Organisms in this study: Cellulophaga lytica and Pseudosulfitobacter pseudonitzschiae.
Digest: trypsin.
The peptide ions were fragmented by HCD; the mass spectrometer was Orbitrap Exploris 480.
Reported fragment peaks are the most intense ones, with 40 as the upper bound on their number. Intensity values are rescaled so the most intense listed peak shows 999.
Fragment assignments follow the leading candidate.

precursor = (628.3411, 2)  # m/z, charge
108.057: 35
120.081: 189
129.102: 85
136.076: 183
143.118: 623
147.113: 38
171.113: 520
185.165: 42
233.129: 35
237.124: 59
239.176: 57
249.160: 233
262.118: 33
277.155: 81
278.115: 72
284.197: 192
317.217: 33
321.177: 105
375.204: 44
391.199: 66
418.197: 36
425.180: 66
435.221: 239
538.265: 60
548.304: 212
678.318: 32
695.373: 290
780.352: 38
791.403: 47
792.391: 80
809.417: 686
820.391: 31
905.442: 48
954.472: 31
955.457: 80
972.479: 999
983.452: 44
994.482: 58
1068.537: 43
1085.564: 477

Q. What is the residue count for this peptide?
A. 11 residues in total.

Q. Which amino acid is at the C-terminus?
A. K, lysine.

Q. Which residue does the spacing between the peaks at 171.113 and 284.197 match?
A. A gap of 113.084 fits leucine or isoleucine (L/I), residue mass 113.084.

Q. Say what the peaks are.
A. imm F at 120.081, y1-H2O at 129.102, imm Y at 136.076, a2 at 143.118, y1 at 147.113, b2 at 171.113, IY-CO internal at 249.160, NF internal at 262.118, IY internal at 277.155, YN internal at 278.115, b3 at 284.197, y3 at 321.177, NFL internal at 375.204, IYN internal at 391.199, y4-NH3 at 418.197, YNF internal at 425.180, y4 at 435.221, IYNF internal at 538.265, y5 at 548.304, y6 at 695.373, y7-H2O at 791.403, y7-NH3 at 792.391, y7 at 809.417, y8-H2O at 954.472, y8-NH3 at 955.457, y8 at 972.479, y9-NH3 at 1068.537, y9 at 1085.564

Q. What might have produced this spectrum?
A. AVIYNFLNSSK
Conf.: 0.99